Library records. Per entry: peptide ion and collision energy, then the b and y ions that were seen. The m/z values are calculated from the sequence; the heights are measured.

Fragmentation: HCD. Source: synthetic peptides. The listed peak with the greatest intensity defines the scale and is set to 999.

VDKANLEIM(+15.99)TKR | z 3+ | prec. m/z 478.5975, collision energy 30
175.12	180	y1
215.10	220	b2
276.15	130	y4++
303.21	80	y2
332.69	420	y5++
397.22	140	y6++
404.26	370	y3
414.23	70	b4
453.76	230	y7++
510.78	210	y8++
528.28	120	b5
546.30	689	y9++
551.30	509	y4
610.34	619	y10++
641.36	210	b6
664.38	400	y5
667.86	999	y11++
770.40	270	b7
793.42	190	y6
1020.55	80	y8
1091.59	80	y9

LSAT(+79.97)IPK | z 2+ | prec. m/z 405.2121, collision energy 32
147.11	130	y1
201.12	130	b2
244.17	999	y2
357.25	80	y3
696.33	130	y6

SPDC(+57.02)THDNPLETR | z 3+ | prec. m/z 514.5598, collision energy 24
185.09	154	b2
276.17	184	y2
300.12	46	b3
308.18	261	y5++
349.63	31	b6++
365.20	31	y6++
405.21	215	y3
407.15	123	b7++
460.15	15	b4
464.17	292	b8++
491.24	46	y8++
512.69	77	b9++
518.29	92	y4
541.76	108	y9++
569.24	46	b10++
615.35	323	y5
621.78	231	y10++
633.76	61	b11++
679.29	999	y11++
727.82	246	y12++
729.39	92	y6
844.42	77	y7
927.33	92	b8

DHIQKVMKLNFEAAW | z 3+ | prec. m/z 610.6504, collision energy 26
205.10	999	y1
253.09	310	b2
276.13	360	y2
347.17	20	y3
361.20	10	b6++
366.18	180	b3
494.24	70	b4
547.31	20	b9++
604.33	30	b10++
622.33	40	b5
668.86	10	y11++
677.87	60	b11++
721.40	60	b6
742.39	150	b12++
777.91	490	b13++
789.43	20	y13++
813.43	819	b14++
852.44	80	b7
980.53	20	b8
1093.62	10	b9

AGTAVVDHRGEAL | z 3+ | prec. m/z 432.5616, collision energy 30
129.07	350	b2
132.10	450	y1
203.14	170	y2
230.11	220	b3
341.69	180	y6++
399.20	160	y7++
448.73	589	y8++
454.24	40	b9++
498.27	769	y9++
533.79	839	y10++
545.30	190	y5
547.27	160	b11++
582.79	40	b12++
584.31	410	y11++
612.82	759	y12++
682.36	899	y6
797.39	939	y7
896.46	999	y8
995.53	250	y9
1066.56	40	y10

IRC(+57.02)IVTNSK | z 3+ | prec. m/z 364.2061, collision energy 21
147.11	30	y1
215.62	30	b3++
225.12	40	y4++
234.14	90	y2
270.19	30	b2
272.16	50	b4++
274.66	40	y5++
321.69	20	b5++
348.19	100	y3
372.22	20	b6++
430.22	170	b3
449.24	999	y4
489.26	180	y8++
543.31	629	b4
548.30	340	y5
642.38	40	b5

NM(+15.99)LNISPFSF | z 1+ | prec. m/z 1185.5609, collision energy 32
253.12	60	y2
262.09	999	b2
375.17	410	b3
400.19	50	y3
489.21	529	b4
497.24	340	y4
584.27	200	y5
602.30	250	b5
689.33	70	b6

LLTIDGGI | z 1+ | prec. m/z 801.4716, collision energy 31
132.10	89	y1
189.12	122	y2
227.18	677	b2
246.14	111	y3
328.22	999	b3
361.17	322	y4
441.31	33	b4
474.26	178	y5
556.33	100	b5
575.30	155	y6
670.38	44	b7

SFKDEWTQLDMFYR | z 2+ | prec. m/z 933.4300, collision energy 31
175.12	293	y1
235.11	40	b2
338.18	53	y2
363.20	40	b3
478.23	400	b4
485.25	200	y3
607.27	293	b5
616.29	546	y4
731.32	280	y5
793.35	213	b6
816.38	559	y12++
844.40	346	y6
894.40	53	b7
972.46	506	y7
1073.51	999	y8
1259.59	679	y9
1388.63	320	y10
1503.66	533	y11